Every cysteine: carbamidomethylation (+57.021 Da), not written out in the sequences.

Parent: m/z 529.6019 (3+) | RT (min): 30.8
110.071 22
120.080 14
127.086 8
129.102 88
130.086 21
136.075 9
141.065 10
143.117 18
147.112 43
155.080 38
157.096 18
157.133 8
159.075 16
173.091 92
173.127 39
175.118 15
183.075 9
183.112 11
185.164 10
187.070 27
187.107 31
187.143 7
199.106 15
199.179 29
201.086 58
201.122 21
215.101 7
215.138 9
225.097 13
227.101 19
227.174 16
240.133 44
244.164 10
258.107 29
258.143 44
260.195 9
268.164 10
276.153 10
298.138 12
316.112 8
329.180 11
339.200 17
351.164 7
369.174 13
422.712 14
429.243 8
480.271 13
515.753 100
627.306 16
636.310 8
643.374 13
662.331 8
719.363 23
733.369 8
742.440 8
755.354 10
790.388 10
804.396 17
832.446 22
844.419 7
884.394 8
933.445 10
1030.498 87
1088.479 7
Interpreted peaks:
147.112 y1 +K
276.153 y2 +E
662.331 y5 +KEE
733.369 y6 +A
804.396 y7 +A
933.445 y8 +E
1030.498 y9 +P
515.753 y9^2
201.086 b2 +AE
258.107 b3 +G
129.102 y1-H2O
130.086 y1-NH3
258.143 y2-H2O
183.075 b2-H2O
173.091 a2
298.138 PEA internal
329.180 AKE internal
369.174 PEAA internal
Likeliest peptide: AEGVTVPEAAKEEEK
Confidence in the match: secure
Other contenders: -
Mass error: +0.2 ppm
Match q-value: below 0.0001
Source protein: S100 calcium binding protein U (s100u, A0A671UU33)
Position in protein: 173-187
Species: Sparus aurata
Stretches of unproven order: A1-E2, V4-V6, K11-E13

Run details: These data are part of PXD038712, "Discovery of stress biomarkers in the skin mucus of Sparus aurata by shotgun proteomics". The material is from Sparus aurata. Sample conditions: material: skin mucus; treatment: hypoxia. The peptides come from proteins digested with trypsin. Source instrument: Q Exactive.